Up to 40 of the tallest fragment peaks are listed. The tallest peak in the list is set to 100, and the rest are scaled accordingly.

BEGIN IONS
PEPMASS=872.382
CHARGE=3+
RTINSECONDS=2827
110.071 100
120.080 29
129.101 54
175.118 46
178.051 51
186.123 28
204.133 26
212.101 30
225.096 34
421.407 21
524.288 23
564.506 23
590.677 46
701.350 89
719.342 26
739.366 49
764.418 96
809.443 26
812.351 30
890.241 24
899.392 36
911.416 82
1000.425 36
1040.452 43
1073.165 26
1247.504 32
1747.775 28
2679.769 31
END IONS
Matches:
1. DIH(+57.02)PEYVETQVSC(+57.02)TC(+57.02)GASFTTR (20%)
2. (+57.02)-DIHPEYVETQVSC(+57.02)TC(+57.02)GASFTTR (15%)
Same sequence; the site is what is uncertain.
Identified fragments (best match): 110.071 = Imm-H, 120.080 = Imm-F, 175.118 = y1, 212.101 = b3²⁺, 739.366 = y7, 812.351 = b6, 899.392 = y8, 911.416 = b7, 1000.425 = y9, 1040.452 = b8, 1247.504 = y11

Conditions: The sample originates from Streptomyces coelicolor A3(2). The study tests whether the antibiotic-responsive transcription factor WblC (WhiB7) changes the protein composition of ribosomes during tetracycline stress in Streptomyces coelicolor. 70S ribosome fractions from untreated wild type, tetracycline-treated wild type and tetracycline-treated ΔwblC cells were compared by label-free quantitative proteomics. The sample: strain: A3(2); material: 70S ribosome fraction; genotype: wblC deletion mutant; treatment: tetracycline; dose: 0.25 µg/ml; time: 2 h. Enzymatic digestion was performed using trypsin. Recorded with HCD fragmentation (instrument: Q Exactive).